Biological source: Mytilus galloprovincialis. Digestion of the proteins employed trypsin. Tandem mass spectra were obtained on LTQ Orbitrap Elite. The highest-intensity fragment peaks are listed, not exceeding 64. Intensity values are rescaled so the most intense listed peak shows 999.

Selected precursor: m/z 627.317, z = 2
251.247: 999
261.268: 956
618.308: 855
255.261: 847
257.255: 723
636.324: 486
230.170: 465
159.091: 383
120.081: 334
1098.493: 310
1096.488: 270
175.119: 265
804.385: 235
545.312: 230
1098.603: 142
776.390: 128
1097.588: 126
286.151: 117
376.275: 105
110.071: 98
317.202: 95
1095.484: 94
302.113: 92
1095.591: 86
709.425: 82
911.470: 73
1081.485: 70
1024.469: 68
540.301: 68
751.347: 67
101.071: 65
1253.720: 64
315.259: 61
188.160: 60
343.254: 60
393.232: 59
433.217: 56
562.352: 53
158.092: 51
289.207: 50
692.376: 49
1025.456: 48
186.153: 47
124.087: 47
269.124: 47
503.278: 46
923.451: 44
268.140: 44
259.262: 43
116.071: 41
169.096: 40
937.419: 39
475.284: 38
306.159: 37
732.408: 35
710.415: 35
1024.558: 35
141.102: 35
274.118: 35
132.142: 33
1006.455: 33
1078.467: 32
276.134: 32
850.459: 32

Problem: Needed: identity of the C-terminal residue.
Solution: Arginine, symbol R.

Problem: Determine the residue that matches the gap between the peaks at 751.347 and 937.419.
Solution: Here the gap is 186.072, a match for tryptophan (W) with its residue mass of 186.079.

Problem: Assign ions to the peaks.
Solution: y1 at 175.119, y4 at 636.324, y5 at 751.347, y6 at 937.419, b1 at 317.202, b2 at 503.278, b3 at 618.308, b4 at 804.385, y1-NH3 at 158.092, y2-NH3 at 286.151, y3-NH3 at 433.217, a1 at 289.207, a2 at 475.284, a4 at 776.390, imm. Q at 101.071, imm. F at 120.081, imm. W at 159.091, whole tag at 230.170

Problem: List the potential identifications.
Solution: (tmt)-SWDWFQR - almost certain, 98%

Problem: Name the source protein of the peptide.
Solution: Uncharacterized protein (MGAL_10B092279A, A0A8B6EYB0), residues 102 to 108.